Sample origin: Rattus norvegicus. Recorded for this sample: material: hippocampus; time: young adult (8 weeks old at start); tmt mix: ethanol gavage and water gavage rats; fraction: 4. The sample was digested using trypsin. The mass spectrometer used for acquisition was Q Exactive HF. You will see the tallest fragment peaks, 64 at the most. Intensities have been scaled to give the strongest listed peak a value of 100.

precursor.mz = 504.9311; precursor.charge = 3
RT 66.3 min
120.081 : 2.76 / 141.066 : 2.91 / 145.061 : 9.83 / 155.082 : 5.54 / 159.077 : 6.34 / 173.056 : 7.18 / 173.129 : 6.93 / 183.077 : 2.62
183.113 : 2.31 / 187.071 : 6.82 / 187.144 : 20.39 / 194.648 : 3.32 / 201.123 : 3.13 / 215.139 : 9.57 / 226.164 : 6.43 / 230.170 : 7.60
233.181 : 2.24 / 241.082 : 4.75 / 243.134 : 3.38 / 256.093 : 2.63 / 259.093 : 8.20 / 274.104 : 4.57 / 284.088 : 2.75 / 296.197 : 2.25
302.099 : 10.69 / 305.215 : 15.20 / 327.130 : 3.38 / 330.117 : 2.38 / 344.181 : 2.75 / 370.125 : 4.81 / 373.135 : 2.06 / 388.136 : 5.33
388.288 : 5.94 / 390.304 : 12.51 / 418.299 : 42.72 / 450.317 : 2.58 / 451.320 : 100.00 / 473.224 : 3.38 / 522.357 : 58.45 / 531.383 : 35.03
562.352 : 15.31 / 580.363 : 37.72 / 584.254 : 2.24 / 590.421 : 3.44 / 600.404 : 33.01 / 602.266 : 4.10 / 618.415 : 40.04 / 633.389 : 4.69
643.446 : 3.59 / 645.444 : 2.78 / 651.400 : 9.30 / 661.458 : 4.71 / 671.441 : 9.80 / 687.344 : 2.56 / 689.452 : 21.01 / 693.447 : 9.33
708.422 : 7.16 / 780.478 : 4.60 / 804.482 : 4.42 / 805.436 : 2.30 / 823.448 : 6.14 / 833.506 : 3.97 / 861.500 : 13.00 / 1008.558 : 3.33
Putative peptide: TLEEEMSLEK[TMTpro] [0.99]
Modified residues: a TMTpro tag on K10
Chemical formula: C58[13C]7H110N12[15N]2O24S
Precursor error: +0.1 ppm
Species: Rattus norvegicus
Observed mass: 1511.771 Da
Order not shown by the fragments: T1-L2
Assignments:
451.32: y1+
226.16: y1++
580.36: y2+
693.45: y3+
780.48: y4+
215.14: b2+
344.18: b3+
473.22: b4+
602.27: b5+
562.35: y2-H2O+
584.25: b5-H2O+
187.14: a2+
370.13: internal EEE-H2O
388.14: internal EEE
305.22: intact tag